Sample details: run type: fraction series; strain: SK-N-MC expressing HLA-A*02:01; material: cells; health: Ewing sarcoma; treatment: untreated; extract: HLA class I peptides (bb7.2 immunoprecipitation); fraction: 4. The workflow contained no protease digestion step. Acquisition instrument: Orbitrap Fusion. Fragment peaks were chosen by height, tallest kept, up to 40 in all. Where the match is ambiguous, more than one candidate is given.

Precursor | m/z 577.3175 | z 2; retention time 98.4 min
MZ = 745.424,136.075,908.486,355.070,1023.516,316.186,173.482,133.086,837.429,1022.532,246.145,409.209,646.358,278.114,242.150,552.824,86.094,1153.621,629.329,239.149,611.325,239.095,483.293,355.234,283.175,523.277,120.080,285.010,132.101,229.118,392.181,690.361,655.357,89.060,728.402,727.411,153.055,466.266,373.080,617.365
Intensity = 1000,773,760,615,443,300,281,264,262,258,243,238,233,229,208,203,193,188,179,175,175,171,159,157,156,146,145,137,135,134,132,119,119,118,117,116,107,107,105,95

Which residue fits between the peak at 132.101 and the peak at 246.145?
Peak-to-peak difference 114.044; matches asparagine (N), residue mass 114.043.

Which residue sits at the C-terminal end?
Leucine or isoleucine, i.e. L/I.

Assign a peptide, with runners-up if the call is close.
QLLQYVYNL [almost certain]

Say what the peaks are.
86.094 → Imm-L/I
132.101 → y1+
136.075 → Imm-Y
229.118 → y2-NH3+
242.150 → b2+
246.145 → y2+
278.114 → internal YN
355.234 → b3+
392.181 → y3-NH3+
409.209 → y3+
466.266 → b4-NH3+
483.293 → b4+
629.329 → b5-NH3+
646.358 → b5+
727.411 → b6-H2O+
728.402 → b6-NH3+
745.424 → b6+
908.486 → b7+
1022.532 → b8+
1153.621 → parent+

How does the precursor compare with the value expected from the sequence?
m/z (calc) = 577.3162; error = +2.2 ppm.

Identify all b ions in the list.
b2, b3, b4, b5, b6, b7 and b8.

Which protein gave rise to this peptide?
DNA replication licensing factor MCM4 (MCM4, P33991), residues 518 to 526.